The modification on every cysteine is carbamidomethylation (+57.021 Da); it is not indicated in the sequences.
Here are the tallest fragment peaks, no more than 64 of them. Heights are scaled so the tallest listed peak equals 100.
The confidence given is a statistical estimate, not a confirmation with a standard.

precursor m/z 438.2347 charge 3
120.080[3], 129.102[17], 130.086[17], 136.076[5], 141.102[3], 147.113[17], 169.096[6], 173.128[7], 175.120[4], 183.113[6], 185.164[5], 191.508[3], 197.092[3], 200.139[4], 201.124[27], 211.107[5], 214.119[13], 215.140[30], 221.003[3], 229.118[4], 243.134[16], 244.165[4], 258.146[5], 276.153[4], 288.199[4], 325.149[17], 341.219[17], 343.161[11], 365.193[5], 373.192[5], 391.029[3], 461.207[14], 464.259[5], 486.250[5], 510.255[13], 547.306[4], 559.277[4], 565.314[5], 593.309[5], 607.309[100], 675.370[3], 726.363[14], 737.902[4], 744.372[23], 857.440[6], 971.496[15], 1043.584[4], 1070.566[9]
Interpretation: IEVNLHPAYEK - confident
Modifications: none
Formula: C60H93N15O18
Precursor error: -0.0 ppm
From protein: Replication stress response regulator SDE2 (LOC113494416, A0A7E5VJR8)
Location: 141-151
Neutral mass: 1311.682 Da
Assignments:
- y5, 607.309
- a2, 215.140
- int EV-CO, 201.124
- y6, 744.372
- y1-H2O, 129.102
- y1, 147.113
- int EVN-H2O, 325.149
- y1-NH3, 130.086
- b2, 243.134
- y8, 971.496
- y6-H2O, 726.363
- int VN, 214.119
- y4, 510.255
- int EVN, 343.161
- y9, 1070.566
- int PA, 169.096
- int VNLH, 464.259
- imm. Y, 136.076
- y2-H2O, 258.146
- int NLH, 365.193
- y3-H2O(2+), 211.107
- y8(2+), 486.250
- y2, 276.153
- int EV, 229.118
- int PA-CO, 141.102

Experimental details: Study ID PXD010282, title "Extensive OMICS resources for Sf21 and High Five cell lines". Organisms in this study: Spodoptera frugiperda and Trichoplusia ni. Sample details: strain: High Five; material: cells; extract: tryptic peptides, high pH reversed-phase prefractionated; method: MaxQuant Andromeda peak list, HCD FTMS. The peptides result from digestion with trypsin. Charge deconvolution was applied to those fragments whose charge was readable.